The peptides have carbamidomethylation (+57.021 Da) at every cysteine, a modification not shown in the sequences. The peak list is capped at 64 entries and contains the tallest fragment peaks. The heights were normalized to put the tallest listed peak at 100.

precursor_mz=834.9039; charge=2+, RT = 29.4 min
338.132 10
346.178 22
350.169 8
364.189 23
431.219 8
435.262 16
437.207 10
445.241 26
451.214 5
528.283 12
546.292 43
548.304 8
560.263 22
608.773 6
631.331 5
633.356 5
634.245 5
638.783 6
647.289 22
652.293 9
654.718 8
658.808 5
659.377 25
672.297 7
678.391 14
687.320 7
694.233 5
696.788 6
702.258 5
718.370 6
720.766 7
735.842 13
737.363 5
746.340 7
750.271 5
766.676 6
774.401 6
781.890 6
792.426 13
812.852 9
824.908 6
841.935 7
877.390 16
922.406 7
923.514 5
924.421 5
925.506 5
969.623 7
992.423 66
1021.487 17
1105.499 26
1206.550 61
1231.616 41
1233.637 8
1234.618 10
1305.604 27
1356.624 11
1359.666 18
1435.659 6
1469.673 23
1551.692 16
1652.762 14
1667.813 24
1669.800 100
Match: ISYVTIDTESDPNSK
Probability correct: 0.99
Modified residues: none; Chemical formula: C71H113N17O29; Error: +2.5 ppm; Intensity explained: 43%; Cleavages seen: 9 of 14; Peptide ends: one end was not made by the enzyme; Order not fixed by the main ion series: I1-Y3, T8-E9, P12-N13, S14-K15
Peak assignments:
338.132 10 n/a
346.178 22 b3-H2O
350.169 8 int SYV
364.189 23 b3
431.219 8 n/a
435.262 16 n/a
437.207 10 n/a
445.241 26 y4
451.214 5 n/a
528.283 12 n/a
546.292 43 b5-H2O
548.304 8 n/a
560.263 22 y5
608.773 6 n/a
631.331 5 n/a
633.356 5 n/a
634.245 5 n/a
638.783 6 n/a
647.289 22 y6
652.293 9 n/a
654.718 8 n/a
658.808 5 n/a
659.377 25 b6-H2O
672.297 7 n/a
678.391 14 n/a
687.320 7 n/a
694.233 5 n/a
696.788 6 n/a
702.258 5 n/a
718.370 6 n/a
720.766 7 n/a
735.842 13 n/a
737.363 5 n/a
746.340 7 n/a
750.271 5 n/a
766.676 6 n/a
774.401 6 b7-H2O
781.890 6 n/a
792.426 13 b7
812.852 9 n/a
824.908 6 n/a
841.935 7 n/a
877.390 16 y8
922.406 7 n/a
923.514 5 n/a
924.421 5 n/a
925.506 5 n/a
969.623 7 n/a
992.423 66 y9
1021.487 17 n/a
1105.499 26 y10
1206.550 61 y11
1231.616 41 n/a
1233.637 8 n/a
1234.618 10 n/a
1305.604 27 y12
1356.624 11 n/a
1359.666 18 n/a
1435.659 6 b13
1469.673 23 n/a
1551.692 16 n/a
1652.762 14 n/a
1667.813 24 n/a
1669.800 100 n/a

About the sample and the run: Origin (species): Flavobacterium johnsoniae. Digest: trypsin. Instrument = timsTOF Pro.